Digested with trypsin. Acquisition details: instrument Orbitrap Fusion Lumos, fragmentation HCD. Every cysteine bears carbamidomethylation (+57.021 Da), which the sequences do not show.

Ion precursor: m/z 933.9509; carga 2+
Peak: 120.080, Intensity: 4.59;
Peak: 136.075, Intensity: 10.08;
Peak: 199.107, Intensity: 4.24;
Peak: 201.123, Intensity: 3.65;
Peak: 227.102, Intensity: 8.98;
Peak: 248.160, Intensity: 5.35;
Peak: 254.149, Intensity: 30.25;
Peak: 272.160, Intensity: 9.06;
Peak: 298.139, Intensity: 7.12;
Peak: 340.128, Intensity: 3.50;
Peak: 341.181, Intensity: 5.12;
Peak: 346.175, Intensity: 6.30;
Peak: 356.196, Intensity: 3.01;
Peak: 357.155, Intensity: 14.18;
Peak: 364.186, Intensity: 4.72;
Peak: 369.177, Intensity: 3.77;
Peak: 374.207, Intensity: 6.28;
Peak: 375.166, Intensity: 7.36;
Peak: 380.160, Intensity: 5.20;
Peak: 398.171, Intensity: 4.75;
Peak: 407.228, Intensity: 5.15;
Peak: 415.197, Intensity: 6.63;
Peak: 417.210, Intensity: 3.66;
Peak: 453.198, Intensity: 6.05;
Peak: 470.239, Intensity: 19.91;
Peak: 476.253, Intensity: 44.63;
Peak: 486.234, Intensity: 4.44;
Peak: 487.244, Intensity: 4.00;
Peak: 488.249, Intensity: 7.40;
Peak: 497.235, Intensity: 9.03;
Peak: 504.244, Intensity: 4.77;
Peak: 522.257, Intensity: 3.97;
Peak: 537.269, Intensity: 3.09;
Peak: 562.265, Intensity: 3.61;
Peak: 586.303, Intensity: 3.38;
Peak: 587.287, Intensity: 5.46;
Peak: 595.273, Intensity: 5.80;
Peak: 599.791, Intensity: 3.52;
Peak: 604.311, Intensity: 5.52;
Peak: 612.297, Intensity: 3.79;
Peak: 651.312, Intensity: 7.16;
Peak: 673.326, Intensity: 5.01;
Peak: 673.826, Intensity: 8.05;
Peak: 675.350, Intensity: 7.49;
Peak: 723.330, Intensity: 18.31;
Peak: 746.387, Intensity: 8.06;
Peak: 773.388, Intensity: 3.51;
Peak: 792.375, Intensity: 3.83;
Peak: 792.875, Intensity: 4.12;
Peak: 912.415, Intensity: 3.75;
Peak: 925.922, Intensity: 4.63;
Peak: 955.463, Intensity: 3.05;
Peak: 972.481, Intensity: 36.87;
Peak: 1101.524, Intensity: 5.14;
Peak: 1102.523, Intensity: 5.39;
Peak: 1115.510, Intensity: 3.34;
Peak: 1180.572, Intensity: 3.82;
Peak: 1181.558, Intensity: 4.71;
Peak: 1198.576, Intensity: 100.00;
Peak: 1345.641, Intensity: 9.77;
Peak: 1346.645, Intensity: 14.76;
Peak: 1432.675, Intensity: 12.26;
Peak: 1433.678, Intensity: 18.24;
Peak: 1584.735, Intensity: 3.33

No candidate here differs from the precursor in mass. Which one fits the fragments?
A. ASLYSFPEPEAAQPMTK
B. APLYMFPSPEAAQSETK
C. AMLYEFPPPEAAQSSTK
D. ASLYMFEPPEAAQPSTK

Best fit: A

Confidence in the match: confident
Fragment matches: {"120.080": "imm(F)", "136.075": "imm(Y)", "199.107": "internal-PE-CO", "201.123": "internal-SL", "227.102": "internal-PE", "248.160": "y2", "254.149": "b3-H2O", "272.160": "b3", "298.139": "internal-PEA", "346.175": "internal-SLY-H2O", "364.186": "internal-SLY", "369.177": "internal-PEAA", "380.160": "internal-YSF-H2O", "398.171": "internal-YSF", "417.210": "b4-H2O", "453.198": "internal-PEPE", "476.253": "y4", "497.235": "internal-PEAAQ", "504.244": "b5-H2O", "522.257": "b5", "586.303": "y5-H2O", "587.287": "y5-NH3", "595.273": "internal-PEPEAA", "599.791": "y11^2", "604.311": "y5", "651.312": "b6-H2O", "673.326": "y12^2", "673.826": "y12^2 M+1", "675.350": "y6", "746.387": "y7", "955.463": "y9-NH3", "972.481": "y9", "1101.524": "y10", "1102.523": "y10 M+1", "1180.572": "y11-H2O", "1181.558": "y11-NH3", "1198.576": "y11", "1345.641": "y12", "1346.645": "y12 M+1", "1432.675": "y13", "1433.678": "y13 M+1"}